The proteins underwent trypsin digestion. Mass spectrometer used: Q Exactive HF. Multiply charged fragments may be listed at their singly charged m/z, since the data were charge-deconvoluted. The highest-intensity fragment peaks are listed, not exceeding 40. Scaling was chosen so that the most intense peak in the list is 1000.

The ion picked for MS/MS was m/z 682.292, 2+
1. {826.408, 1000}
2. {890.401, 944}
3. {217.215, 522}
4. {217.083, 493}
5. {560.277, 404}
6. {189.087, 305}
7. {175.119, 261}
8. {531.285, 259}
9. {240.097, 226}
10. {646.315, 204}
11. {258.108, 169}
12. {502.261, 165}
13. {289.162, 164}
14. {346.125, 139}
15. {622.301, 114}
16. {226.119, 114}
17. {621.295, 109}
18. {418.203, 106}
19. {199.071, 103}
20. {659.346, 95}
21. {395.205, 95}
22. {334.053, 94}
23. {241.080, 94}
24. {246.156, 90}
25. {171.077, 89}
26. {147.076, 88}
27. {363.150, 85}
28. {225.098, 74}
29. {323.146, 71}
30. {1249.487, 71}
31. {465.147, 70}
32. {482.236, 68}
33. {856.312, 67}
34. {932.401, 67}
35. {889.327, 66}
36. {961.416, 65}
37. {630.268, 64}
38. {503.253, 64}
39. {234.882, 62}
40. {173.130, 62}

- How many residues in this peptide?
  The peptide is 11 residues long.

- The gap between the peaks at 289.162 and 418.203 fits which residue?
  Gap: 129.041 | Match: glutamate (E) | Residue mass: 129.043

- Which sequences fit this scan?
  SEEQPM(+15.99)DLENR
Probability: 0.99

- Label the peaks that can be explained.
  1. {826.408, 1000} [y7-CH4SO]
2. {890.401, 944} [y7]
3. {217.215, 522} [none]
4. {217.083, 493} [b2]
5. {560.277, 404} [none]
6. {189.087, 305} [a2]
7. {175.119, 261} [y1]
8. {531.285, 259} [y4]
9. {240.097, 226} [internal EQ-H2O]
10. {646.315, 204} [y5]
11. {258.108, 169} [internal EQ]
12. {502.261, 165} [none]
13. {289.162, 164} [y2]
14. {346.125, 139} [b3]
15. {622.301, 114} [none]
16. {226.119, 114} [internal QP]
17. {621.295, 109} [none]
18. {418.203, 106} [y3]
19. {199.071, 103} [b2-H2O]
20. {659.346, 95} [none]
21. {395.205, 95} [none]
22. {334.053, 94} [none]
23. {241.080, 94} [none]
24. {246.156, 90} [none]
25. {171.077, 89} [none]
26. {147.076, 88} [none]
27. {363.150, 85} [none]
28. {225.098, 74} [none]
29. {323.146, 71} [none]
30. {1249.487, 71} [none]
31. {465.147, 70} [none]
32. {482.236, 68} [none]
33. {856.312, 67} [none]
34. {932.401, 67} [none]
35. {889.327, 66} [none]
36. {961.416, 65} [none]
37. {630.268, 64} [y10-NH3(2+)]
38. {503.253, 64} [none]
39. {234.882, 62} [none]
40. {173.130, 62} [none]

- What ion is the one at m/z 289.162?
  The ion at m/z 289.162 is y2, corresponding to the last 2 residues (NR), charge 1+.

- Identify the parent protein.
  Remodeling and spacing factor 1 (RSF1, Q96T23), residues 255 to 265.